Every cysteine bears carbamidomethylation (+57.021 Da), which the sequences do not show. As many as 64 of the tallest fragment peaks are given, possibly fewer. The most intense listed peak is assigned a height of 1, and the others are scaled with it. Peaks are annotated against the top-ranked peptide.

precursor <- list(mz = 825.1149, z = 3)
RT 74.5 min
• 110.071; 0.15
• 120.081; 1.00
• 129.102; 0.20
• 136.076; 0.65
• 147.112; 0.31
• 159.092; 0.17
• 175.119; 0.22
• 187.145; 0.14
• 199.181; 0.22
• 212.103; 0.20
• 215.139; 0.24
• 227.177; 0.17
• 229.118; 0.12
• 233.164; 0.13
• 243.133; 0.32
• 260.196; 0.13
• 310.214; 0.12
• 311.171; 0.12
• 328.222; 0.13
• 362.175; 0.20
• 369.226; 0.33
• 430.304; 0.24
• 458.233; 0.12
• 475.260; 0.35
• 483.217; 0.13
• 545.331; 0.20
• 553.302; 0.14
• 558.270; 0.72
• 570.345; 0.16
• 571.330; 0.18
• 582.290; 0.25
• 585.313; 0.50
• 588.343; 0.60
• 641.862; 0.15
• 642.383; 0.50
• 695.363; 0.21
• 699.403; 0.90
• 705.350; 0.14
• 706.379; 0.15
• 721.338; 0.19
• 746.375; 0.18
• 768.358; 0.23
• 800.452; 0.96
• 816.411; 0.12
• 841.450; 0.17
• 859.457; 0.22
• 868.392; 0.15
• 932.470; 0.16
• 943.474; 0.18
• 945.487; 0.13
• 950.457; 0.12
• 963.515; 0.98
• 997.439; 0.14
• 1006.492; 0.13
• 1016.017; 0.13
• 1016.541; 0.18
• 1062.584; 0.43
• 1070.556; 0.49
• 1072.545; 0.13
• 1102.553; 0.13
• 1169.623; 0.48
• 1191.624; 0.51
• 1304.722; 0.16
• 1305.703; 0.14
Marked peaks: 129.102 y1-H2O | 136.076 immonium Y | 147.112 y1 | 187.145 y3²⁺ | 199.181 a2 | 212.103 int(PN) | 215.139 int(IT) | 227.177 b2 | 229.118 int(EV) | 243.133 int(IE) | 260.196 y2 | 310.214 b3-H2O | 311.171 int(PNV) | 328.222 b3 | 362.175 int(ITM[Oxidation]) | 430.304 y4 | 475.260 b4 | 483.217 int(PSSPN) | 545.331 y5 | 553.302 int(PNVIE) | 582.290 int(PSSPNV) | 588.343 b5 | 642.383 y6 | 699.403 y7 | 800.452 y8 | 841.450 b8-H2O | 859.457 b8 | 963.515 y9 | 1062.584 y10 | 1070.556 b10 | 1169.623 b11 | 1191.624 y11 | 1304.722 y12
Rank 1: IITM[Oxidation]LPSSPNVIEVYTGPN[Deamidated]GILK
Reliability: 98%
Modified residues: oxidation on M4 and deamidation on N19; Monoisotopic mass: 2472.3186 Da; Bonds covered: 18 of 22; Order not fixed by the main ion series: P6-S8, P9-N10

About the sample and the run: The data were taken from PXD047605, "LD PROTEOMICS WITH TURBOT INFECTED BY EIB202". Sample origin: Scophthalmus maximus. Protease for the digest: trypsin. MS/MS on Q Exactive HF, fragmentation by HCD.